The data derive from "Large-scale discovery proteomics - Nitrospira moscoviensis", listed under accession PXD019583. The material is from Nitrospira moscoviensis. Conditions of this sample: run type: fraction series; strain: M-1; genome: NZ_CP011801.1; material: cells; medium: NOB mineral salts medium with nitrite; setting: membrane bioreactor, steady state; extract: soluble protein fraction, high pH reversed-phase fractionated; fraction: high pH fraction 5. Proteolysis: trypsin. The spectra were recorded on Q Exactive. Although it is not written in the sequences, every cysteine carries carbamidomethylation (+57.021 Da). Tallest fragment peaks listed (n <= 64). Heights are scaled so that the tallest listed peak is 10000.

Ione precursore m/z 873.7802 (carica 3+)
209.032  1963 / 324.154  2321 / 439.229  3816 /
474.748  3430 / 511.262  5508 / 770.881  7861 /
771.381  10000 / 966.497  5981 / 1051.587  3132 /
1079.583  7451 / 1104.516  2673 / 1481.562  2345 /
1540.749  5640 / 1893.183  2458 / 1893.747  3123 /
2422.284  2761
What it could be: {"RPAADPSLSALPPELTEGLQSGGAER": "60%"}
Measured neutral mass: 2618.319 Da
Annotated peaks: 324.154 = internal PPE, 439.229 = b(9)-H2O++, 474.748 = b(10)-H2O++, 511.262 = b(5), 770.881 = y(15)++, 771.381 = y(15)++ isotope, 966.497 = b(10), 1051.587 = a(11), 1079.583 = b(11), 1104.516 = y(11), 1540.749 = y(15)